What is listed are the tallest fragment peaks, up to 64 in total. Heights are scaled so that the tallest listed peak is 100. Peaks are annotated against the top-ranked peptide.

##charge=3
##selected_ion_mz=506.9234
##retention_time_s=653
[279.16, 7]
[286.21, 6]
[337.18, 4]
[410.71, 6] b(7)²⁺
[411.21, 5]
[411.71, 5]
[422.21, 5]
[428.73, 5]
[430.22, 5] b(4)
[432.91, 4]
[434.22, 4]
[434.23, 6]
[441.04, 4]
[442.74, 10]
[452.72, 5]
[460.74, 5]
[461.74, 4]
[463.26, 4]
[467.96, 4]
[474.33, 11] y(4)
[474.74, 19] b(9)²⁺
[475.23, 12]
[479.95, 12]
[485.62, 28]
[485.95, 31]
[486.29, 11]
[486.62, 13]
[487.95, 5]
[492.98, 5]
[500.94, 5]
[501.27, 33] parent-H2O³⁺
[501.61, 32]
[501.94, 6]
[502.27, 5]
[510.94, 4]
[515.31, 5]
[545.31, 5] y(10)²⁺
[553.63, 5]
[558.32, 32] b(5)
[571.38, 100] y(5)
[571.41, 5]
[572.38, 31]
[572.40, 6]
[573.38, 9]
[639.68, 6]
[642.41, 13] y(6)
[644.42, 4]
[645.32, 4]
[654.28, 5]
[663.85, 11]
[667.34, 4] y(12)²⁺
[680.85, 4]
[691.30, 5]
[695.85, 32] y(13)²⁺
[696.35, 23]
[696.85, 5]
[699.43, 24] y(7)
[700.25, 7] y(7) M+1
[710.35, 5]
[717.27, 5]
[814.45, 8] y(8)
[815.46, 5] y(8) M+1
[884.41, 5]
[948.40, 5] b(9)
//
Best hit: KGEDKM(ox)DGAPSRVL - 0.99
Calculated monoisotopic mass: 1517.7508 Da
Precursor mass error: -1.6 ppm
Explained intensity: 43%
Bond coverage: 9 of 13
From protein: Polypyrimidine tract-binding protein 2 (PTBP2, Q9UKA9)
Neutral mass: 1517.748 Da
Order taken from the database: E3-D4, S11-L14

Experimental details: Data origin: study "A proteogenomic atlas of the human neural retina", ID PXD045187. The sample is from Homo sapiens. Experimental condition: material: neural retina; clinical group: healthy (no visual impairment). Proteins were proteolysed with chymotrypsin. Recorded on timsTOF Pro 2. The fragment scans are low resolution (about ±0.5 m/z).